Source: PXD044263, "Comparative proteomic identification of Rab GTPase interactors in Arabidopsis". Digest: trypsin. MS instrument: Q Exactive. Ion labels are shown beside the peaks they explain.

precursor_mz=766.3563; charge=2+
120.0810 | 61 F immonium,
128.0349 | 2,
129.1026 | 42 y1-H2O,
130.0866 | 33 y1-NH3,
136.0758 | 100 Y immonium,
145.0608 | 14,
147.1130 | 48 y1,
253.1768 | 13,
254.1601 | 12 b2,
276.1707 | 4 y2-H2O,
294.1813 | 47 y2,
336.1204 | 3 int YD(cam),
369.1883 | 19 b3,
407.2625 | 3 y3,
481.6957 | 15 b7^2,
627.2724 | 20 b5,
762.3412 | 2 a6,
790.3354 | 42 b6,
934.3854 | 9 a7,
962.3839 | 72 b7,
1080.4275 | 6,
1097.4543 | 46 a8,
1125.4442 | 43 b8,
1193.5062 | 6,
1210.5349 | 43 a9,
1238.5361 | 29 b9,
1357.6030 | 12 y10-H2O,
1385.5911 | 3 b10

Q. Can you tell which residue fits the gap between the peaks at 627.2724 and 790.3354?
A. Observed difference: 163.0630. Matching residue: tyrosine (Y). Residue mass: 163.0633.

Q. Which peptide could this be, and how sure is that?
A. RPDEEYD(cam)YLFK, probability 0.90